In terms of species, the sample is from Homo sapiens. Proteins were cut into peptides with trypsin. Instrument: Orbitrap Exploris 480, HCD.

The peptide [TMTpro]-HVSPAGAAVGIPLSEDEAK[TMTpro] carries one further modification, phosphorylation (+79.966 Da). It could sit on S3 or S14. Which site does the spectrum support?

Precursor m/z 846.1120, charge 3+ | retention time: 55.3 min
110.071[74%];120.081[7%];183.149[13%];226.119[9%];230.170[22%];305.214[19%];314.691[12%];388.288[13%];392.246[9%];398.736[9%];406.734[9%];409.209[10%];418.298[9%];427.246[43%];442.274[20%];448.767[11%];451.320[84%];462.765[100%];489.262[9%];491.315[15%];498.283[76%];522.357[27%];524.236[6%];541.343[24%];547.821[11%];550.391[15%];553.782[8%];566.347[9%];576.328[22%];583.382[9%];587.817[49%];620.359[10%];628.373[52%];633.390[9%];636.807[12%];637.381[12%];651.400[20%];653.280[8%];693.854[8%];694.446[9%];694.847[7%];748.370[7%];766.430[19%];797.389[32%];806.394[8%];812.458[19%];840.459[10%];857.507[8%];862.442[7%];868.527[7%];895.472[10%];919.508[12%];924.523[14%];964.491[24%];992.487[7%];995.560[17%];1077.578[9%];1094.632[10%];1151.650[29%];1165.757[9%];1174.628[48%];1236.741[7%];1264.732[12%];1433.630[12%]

The observation of b7++ at 462.765, b8++ at 498.283 and b3 at 628.373 is consistent with S14 and inconsistent with S3. Site: S14. Peptide: [TMTpro]-HVSPAGAAVGIPLS[Phospho]EDEAK[TMTpro].

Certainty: 0.99
Annotated peaks: 110.071 is Imm-H, 226.119 is internal PAG, 305.214 is cleaved tag, 314.691 is b3++, 398.736 is b5++, 427.246 is b6++, 442.274 is b1, 451.320 is y1, 462.765 is b7++, 498.283 is b8++, 522.357 is y2, 541.343 is b2, 547.821 is b9++, 576.328 is b10++, 587.817 is y8-H3PO4++, 628.373 is b3, 633.390 is y3-H2O, 636.807 is y8++, 651.400 is y3, 766.430 is y4, 895.472 is y5, 924.523 is b7, 964.491 is y6-H3PO4, 995.560 is b8, 1077.578 is y7-H3PO4, 1094.632 is b9, 1151.650 is b10, 1174.628 is y8-H3PO4, 1236.741 is a11, 1264.732 is b11